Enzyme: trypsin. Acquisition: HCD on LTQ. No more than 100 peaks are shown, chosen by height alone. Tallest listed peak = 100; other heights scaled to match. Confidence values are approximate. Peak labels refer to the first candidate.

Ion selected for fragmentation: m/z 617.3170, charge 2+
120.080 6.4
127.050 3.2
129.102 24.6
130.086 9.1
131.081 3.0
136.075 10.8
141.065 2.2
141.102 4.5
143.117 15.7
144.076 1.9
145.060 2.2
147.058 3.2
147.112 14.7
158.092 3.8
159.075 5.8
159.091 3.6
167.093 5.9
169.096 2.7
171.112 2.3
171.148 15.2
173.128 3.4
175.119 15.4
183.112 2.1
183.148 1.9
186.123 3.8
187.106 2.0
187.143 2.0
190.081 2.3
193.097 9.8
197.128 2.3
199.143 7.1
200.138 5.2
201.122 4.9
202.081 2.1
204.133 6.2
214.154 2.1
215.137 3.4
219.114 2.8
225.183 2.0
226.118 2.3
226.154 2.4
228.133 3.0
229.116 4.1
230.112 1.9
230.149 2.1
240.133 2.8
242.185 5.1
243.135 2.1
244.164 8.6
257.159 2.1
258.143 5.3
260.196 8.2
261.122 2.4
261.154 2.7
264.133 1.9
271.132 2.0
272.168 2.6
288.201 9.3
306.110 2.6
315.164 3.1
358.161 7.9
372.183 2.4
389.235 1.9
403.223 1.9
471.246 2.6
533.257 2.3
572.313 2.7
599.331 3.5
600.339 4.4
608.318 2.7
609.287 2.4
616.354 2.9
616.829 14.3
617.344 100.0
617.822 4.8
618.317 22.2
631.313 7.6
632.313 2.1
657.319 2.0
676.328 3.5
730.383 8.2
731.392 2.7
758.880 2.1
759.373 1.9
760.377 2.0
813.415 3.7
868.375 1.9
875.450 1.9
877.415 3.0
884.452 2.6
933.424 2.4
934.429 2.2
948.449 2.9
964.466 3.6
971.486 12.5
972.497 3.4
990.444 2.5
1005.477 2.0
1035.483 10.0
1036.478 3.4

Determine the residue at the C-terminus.
R = arginine.

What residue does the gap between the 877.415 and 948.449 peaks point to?
The step is 71.034; alanine (A) has residue mass 71.037 and matches it.

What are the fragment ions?
175.119 y1; 288.201 y2; 403.223 y3; 631.313 y5; 730.383 y6; 877.415 y7; 948.449 y8; 1035.483 y9; 199.143 b2; 158.092 y1-NH3; 813.415 y7-CH4SO; 884.452 y8-CH4SO; 971.486 y9-CH4SO; 171.148 a2; 240.133 VSA-H2O internal; 258.143 VSA internal; 306.110 SAM(ox) internal; 632.313 y5 isotope; 731.392 y6 isotope; 972.497 y9-CH4SO isotope; 1036.478 y9 isotope

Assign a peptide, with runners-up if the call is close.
{"VVSAM(ox)VNNDLR": "firm"}